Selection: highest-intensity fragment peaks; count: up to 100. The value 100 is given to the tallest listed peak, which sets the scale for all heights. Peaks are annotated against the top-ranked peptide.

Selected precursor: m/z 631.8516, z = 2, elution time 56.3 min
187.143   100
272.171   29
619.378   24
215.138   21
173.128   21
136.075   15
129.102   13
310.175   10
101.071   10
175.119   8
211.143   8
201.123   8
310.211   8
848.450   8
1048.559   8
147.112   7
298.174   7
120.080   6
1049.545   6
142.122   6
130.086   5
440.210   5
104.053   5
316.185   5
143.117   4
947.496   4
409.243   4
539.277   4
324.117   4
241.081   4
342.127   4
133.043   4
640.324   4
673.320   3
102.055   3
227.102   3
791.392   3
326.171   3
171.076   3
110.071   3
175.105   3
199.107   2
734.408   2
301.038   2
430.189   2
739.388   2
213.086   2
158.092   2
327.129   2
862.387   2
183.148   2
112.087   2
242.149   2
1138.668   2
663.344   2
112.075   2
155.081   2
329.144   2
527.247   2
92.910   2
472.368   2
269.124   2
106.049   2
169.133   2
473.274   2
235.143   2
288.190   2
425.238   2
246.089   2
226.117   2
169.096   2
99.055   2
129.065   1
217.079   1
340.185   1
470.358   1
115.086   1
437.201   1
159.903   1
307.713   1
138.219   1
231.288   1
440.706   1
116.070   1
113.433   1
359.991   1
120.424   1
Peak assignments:
| m/z | ion |
|---|---|
| 147.112 | y1 +K |
| 310.175 | y2 +Y |
| 409.243 | y3 +V |
| 619.378 | y5 +PL |
| 734.408 | y6 +D |
| 848.450 | y7 +N |
| 1048.559 | y9 +TV |
| 215.138 | b2 +TI |
| 316.185 | b3 +T |
| 129.102 | y1-18 |
| 130.086 | y1-17 |
| 298.174 | b3-18 |
| 187.143 | a2 |
| 288.190 | a3 |
| 173.128 | int(TV-28) |
| 183.148 | int(PL-28) |
| 201.123 | int(TV) |
| 211.143 | int(PL) |
| 213.086 | int(DP) |
| 310.211 | int(PLV) |
| 326.171 | int(DPL) |
| 327.129 | int(NDP) |
| 329.144 | int(VND) |
| 425.238 | int(DPLV) |
| 430.189 | int(TVND) |
| 440.210 | int(NDPL) |
| 473.274 | int(PLVY) |
| 136.075 | Y immonium |
Rank 1: TITVNDPLVYK (0.99)
Mods: none; Calculated mass: 1261.6918 Da; Precursor mass error: -2.5 ppm; Matched intensity: 62%; Protein: Putative Cytochrome c biogenesis protein, ResB-like (NITMOv2_0705, A0A0K2G842); Protein positions: 264-274; Protein's organism: Nitrospira moscoviensis; Neutral mass: 1261.689 Da

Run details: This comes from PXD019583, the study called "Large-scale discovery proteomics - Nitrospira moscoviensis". Sample source (organism): Nitrospira moscoviensis. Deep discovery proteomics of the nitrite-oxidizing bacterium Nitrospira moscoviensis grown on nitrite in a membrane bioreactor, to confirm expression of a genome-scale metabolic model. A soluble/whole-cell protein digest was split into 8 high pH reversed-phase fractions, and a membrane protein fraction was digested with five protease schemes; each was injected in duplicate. The sample: run type: fraction series; strain: M-1; genome: NZ_CP011801.1; material: cells; medium: NOB mineral salts medium with nitrite; setting: membrane bioreactor, steady state; extract: soluble protein fraction, high pH reversed-phase fractionated; fraction: high pH fraction 3. The proteins were cleaved with trypsin. What were the spectra measured on? Q Exactive.